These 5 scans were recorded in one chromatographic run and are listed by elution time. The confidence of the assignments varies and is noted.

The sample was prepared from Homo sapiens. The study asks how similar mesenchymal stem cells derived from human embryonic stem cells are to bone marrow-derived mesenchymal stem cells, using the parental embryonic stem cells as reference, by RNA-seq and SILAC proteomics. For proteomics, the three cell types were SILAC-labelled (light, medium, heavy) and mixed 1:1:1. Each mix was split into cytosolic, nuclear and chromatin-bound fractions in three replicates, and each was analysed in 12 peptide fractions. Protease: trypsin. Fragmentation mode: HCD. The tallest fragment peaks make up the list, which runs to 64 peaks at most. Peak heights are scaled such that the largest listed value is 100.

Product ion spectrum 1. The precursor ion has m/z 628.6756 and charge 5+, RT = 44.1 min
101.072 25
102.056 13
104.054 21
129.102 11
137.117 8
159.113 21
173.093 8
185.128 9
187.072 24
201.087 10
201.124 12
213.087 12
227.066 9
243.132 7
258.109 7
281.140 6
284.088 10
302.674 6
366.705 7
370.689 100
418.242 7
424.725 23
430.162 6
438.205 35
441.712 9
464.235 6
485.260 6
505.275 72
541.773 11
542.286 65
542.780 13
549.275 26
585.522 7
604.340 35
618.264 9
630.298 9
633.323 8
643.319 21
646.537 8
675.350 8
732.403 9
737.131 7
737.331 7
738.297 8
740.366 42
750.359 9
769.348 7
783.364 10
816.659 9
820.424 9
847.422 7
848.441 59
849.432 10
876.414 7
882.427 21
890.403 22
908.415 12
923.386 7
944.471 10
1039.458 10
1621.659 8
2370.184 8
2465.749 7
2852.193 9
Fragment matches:
mz,ion
418.242,y3 +DRK
505.275,y4 +S
604.340,y5 +V
302.674,y5++
732.403,y7 +GA
366.705,y7++
847.422,y8 +D
944.471,y9 +P
129.102,y1-H2O
464.235,y9-NH3++
227.066,b2-NH3
284.088,b3-NH3
101.072,a1
102.056,E immonium
Assignment: QN[Deamidated]GAGEDNQQENKPSHEDESPDGAVSDRK [55%] / something else [45%]

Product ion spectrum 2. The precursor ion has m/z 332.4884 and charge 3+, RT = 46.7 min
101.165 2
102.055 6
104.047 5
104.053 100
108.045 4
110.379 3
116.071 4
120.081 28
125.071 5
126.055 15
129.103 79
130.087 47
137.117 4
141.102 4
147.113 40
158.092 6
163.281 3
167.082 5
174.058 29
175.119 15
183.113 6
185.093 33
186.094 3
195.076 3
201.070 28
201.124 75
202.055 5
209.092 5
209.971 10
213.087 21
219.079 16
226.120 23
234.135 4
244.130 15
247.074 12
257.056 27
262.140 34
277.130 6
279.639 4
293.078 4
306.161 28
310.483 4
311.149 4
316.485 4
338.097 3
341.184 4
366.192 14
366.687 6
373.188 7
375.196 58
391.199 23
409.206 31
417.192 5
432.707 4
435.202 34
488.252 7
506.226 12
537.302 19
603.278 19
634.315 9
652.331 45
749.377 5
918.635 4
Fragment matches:
mz,ion
147.113,y1 +K
262.140,y2 +D
409.206,y3 +F
537.302,y4 +K
652.331,y5 +D
749.377,y6 +P
375.196,y6++
432.707,y7++ +D
247.074,b2 +MD
129.103,y1-H2O
130.087,y1-NH3
244.130,y2-H2O
391.199,y3-H2O
634.315,y5-H2O
366.192,y6-H2O++
366.687,y6-NH3++
219.079,a2
185.093,DP-CO internal
213.087,DP internal
341.184,PDK internal
488.252,PDKF internal
506.226,DKFD internal
603.278,PDKFD internal
104.053,M immonium
120.081,F immonium
186.094,DP-CO internal iso1
Assignment: MDPDKFDK [99%]
Precursor error: +0.4 ppm

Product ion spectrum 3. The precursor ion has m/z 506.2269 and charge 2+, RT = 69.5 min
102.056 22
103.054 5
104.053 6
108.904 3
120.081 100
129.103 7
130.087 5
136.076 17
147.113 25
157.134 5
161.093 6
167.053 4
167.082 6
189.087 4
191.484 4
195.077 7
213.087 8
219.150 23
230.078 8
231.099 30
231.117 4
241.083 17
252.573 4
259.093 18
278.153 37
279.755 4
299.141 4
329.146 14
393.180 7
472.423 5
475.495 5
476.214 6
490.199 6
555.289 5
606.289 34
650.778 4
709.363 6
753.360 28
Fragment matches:
mz,ion
147.113,y1 +K
278.153,y2 +M
393.180,y3 +D
606.289,y5 +VN
753.360,y6 +F
259.093,b2 +EE
129.103,y1-H2O
130.087,y1-NH3
490.199,y4-NH3
241.083,b2-H2O
102.056,a1
231.099,a2
230.078,ND internal
329.146,VND internal
476.214,FVND internal
104.053,M immonium
120.081,F immonium
Assignment: EEFVNDMK [99%]
Precursor error: +1.3 ppm

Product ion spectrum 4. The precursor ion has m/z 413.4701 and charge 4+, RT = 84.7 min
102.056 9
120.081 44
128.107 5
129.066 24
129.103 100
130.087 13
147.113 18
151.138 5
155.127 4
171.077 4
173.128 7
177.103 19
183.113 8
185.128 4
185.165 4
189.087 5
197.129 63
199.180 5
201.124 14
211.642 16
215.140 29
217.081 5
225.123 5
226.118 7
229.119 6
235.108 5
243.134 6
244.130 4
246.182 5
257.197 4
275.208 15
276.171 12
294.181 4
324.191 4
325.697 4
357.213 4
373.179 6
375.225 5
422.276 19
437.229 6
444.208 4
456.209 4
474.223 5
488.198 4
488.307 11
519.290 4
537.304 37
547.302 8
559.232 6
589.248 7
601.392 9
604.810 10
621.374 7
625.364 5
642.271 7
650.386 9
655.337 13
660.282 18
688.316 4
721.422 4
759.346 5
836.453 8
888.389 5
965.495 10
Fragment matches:
mz,ion
147.113,y1 +K
275.208,y2 +K
422.276,y3 +F
211.642,y3++
537.304,y4 +D
650.386,y5 +L
325.697,y5++
721.422,y6 +A
836.453,y7 +D
965.495,y8 +E
547.302,y9++ +K
604.810,y10++ +D
655.337,y11++ +T
437.229,y11+++
243.134,b2 +EI
129.103,y1-H2O
130.087,y1-NH3
257.197,y2-H2O
519.290,y4-H2O
225.123,b2-H2O
324.191,b3-H2O
102.056,a1
215.140,a2
444.208,KEDA internal
474.223,TDKE internal
488.198,DKED internal
120.081,F immonium
Assignment: EIVTDKEDALDFKK [99%]
Precursor error: +0.0 ppm

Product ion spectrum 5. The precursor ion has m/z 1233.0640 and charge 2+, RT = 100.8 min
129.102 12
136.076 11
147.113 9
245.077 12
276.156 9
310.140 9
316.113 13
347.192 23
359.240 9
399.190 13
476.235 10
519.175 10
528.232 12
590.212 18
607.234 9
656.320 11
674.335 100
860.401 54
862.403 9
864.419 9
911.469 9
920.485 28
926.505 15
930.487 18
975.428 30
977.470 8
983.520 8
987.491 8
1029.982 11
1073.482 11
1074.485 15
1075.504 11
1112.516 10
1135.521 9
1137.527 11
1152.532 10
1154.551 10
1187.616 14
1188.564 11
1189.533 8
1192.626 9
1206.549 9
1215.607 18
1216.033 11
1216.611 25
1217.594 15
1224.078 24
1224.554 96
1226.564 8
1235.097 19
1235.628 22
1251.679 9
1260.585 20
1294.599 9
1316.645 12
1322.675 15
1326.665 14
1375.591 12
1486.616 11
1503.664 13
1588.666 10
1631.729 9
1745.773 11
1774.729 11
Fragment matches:
mz,ion
147.113,y1 +K
276.156,y2 +E
347.192,y3 +A
476.235,y4 +E
674.335,y6 +PT
860.401,y8 +GE
975.428,y9 +D
1074.485,y10 +V
1260.585,y11 +W
1375.591,y12 +D
1503.664,y13 +Q
1745.773,y15 +NK
1029.982,y18++ +EAL
607.234,b5
129.102,y1-H2O
656.320,y6-H2O
1486.616,y13-NH3
519.175,b4-NH3
590.212,b5-NH3
1073.482,b9-NH3
1224.554,precursor-NH3++
245.077,DE internal
316.113,DEA internal
399.190,PTEA internal
528.232,PTEAE internal
136.076,Y immonium
Assignment: QYDEALNKQDWVDGEPTEAEK [99%]
Precursor error: +4.2 ppm